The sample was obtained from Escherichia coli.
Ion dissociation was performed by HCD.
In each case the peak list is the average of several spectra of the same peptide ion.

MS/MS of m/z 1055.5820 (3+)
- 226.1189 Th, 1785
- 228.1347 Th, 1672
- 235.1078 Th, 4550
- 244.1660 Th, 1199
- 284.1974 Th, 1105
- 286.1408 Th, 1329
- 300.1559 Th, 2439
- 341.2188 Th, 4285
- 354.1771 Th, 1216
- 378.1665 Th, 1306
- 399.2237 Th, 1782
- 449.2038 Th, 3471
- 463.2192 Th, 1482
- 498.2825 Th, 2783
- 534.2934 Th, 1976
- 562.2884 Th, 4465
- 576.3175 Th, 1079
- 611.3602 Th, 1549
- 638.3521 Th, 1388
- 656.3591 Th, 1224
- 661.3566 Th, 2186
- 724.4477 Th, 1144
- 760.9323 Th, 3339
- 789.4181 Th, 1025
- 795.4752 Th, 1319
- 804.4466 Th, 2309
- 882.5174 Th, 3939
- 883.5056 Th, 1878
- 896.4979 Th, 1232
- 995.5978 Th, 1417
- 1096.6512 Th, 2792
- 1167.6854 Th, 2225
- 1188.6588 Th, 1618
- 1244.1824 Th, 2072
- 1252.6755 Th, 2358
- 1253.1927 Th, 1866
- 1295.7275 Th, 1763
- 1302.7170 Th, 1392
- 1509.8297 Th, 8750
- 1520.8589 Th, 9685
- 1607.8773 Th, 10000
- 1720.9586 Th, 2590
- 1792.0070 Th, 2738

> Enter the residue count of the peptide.
The peptide is 30 residues long.

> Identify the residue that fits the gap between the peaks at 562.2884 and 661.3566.
Between the peaks lies a gap of 99.0682, matching valine (V), for which the residue mass is 99.0684.

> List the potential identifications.
AYVDLVQGSVIDIAISPQQATISALLSHVR
Assignment confidence: confident

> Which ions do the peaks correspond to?
226.1189 [int PQ]; 228.1347 [int VQ]; 235.1078 [b2]; 300.1559 [int DIA]; 341.2188 [int LVQ]; 354.1771 [int PQQ]; 378.1665 [int YVD]; 449.2038 [b4]; 498.2825 [y4]; 534.2934 [a5]; 562.2884 [b5]; 611.3602 [y5]; 661.3566 [b6]; 724.4477 [y6]; 760.9323 [y14++]; 789.4181 [b7]; 795.4752 [y7]; 804.4466 [y15++]; 882.5174 [y8]; 883.5056 [y8 isotope]; 896.4979 [y17++]; 995.5978 [y9]; 1096.6512 [y10]; 1167.6854 [y11]; 1188.6588 [y23++]; 1244.1824 [y24-NH3++]; 1252.6755 [y24++]; 1253.1927 [y24++ isotope]; 1295.7275 [y12]; 1520.8589 [y14]; 1607.8773 [y15]; 1720.9586 [y16]; 1792.0070 [y17]